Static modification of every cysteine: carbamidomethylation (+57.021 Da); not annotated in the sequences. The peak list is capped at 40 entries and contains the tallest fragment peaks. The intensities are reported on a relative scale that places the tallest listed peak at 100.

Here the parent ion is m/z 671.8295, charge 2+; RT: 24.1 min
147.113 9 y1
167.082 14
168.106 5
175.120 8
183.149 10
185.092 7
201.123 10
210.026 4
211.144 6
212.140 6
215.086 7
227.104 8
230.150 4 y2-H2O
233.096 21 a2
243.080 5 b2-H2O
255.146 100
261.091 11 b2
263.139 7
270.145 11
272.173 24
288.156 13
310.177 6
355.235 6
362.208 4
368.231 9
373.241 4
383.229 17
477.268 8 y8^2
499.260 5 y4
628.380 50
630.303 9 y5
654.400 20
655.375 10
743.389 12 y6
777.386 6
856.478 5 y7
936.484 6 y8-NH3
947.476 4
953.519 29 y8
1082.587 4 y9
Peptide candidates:
#1 EMEPLIMNHTK [99%]
Modified residues: none
Molecular formula: C57H95N15O18S2
Calculated mass: 1341.6421 Da
Explained intensity: 26%
Measured neutral mass: 1341.644 Da
Stretches of unproven order: E1-M2, N8-T10

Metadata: Sample conditions: organism: Plasmodium falciparum; strain: NF54; extract: streptavidin pull-down of biotinylated proteins; method: nanoLC-MS/MS Orbitrap Exploris 480 DDA positive mode. For digestion, trypsin was used. Fragmentation: HCD.